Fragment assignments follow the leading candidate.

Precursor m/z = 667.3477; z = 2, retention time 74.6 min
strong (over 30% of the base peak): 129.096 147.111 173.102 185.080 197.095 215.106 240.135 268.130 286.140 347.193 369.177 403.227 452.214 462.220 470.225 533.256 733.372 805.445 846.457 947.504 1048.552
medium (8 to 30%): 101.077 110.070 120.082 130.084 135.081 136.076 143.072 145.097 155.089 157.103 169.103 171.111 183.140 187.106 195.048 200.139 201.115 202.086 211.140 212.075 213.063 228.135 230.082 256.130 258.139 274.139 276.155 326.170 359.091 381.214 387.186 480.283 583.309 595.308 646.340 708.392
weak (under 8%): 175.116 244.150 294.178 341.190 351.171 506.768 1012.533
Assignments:
147.111,y1
187.106,a2
197.095,b2-H2O
256.130,int(TAT-H2O)
268.130,b3-H2O
274.139,int(TAT)
276.155,y2
286.140,b3
347.193,y3
369.177,b4-H2O
387.186,b4
462.220,y4
470.225,b5-H2O
533.256,y5
583.309,b6-H2O
646.340,y6
733.372,y7
846.457,y8
947.504,y9
1048.552,y10
Best match: [+42.0106]-ATATTLSLADAEK
Chance of being right: 0.99
Also possible: none close
Chemical formula: C56H96N14O23
Calculated monoisotopic mass: 1332.6773 Da
Error: +2.7 ppm
Backbone bonds with an ion: 10 of 12
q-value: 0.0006

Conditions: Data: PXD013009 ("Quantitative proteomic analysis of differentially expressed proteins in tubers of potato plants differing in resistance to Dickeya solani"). The sample originates from Solanum tuberosum. Experimental condition: material: tuber tissue. The sample was digested using trypsin. Instrument | Q Exactive.